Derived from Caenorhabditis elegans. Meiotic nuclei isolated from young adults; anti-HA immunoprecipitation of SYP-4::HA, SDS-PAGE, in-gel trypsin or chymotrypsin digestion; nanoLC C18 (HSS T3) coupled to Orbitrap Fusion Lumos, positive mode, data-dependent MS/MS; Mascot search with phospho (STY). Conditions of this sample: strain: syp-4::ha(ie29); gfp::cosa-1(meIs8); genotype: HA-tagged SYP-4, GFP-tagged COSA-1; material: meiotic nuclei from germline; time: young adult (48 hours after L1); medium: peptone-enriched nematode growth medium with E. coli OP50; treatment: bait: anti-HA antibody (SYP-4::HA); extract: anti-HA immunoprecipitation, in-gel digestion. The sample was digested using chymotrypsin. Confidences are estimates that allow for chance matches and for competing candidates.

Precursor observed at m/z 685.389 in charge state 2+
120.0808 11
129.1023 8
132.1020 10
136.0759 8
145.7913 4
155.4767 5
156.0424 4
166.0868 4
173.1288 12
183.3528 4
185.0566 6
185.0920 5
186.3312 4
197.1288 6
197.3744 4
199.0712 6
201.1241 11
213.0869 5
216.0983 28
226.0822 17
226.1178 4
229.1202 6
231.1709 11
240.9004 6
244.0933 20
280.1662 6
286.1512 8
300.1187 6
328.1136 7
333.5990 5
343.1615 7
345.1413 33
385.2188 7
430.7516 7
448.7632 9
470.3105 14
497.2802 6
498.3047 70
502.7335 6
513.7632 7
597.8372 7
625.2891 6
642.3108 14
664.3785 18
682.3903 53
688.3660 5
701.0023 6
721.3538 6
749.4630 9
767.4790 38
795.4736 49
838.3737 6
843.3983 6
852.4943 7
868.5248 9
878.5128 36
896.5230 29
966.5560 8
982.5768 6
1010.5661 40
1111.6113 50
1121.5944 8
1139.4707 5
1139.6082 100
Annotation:
m/z 132.1020: y1+
m/z 173.1288: int. SI-CO
m/z 185.0920: int. PS
m/z 201.1241: int. SI
m/z 216.0983: int. TN
m/z 226.0822: int. NE-H2O
m/z 229.1202: int. EV
m/z 231.1709: y2+
m/z 244.0933: int. NE
m/z 286.1512: b2+
m/z 343.1615: int. NEV
m/z 345.1413: int. TNE
m/z 385.2188: b3+
m/z 448.7632: b8++
m/z 470.3105: a4+
m/z 498.3047: b4+
m/z 642.3108: int. PSITNE
m/z 664.3785: b6-H2O+
m/z 682.3903: b6+
m/z 767.4790: a7+
m/z 795.4736: b7+
m/z 868.5248: a8+
m/z 878.5128: b8-H2O+
m/z 896.5230: b8+
m/z 982.5768: a9+
m/z 1010.5661: b9+
m/z 1111.6113: a10+
m/z 1121.5944: b10-H2O+
m/z 1139.6082: b10+
Plausible peptides:
  ERVLPSITNEVL (prob. 0.99)
Modified residues: none
Chemical formula: C60H104N16O20
Theoretical neutral mass: 1368.7613 Da
Bond coverage: 9 of 11
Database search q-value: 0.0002
From protein: Mitochondrial prohibitin complex protein 1 (phb-1, Q9BKU4)
Protein positions: 119-130
Species: Caenorhabditis elegans
Observed mass: 1368.763 Da
Cleavage: one end was not made by the enzyme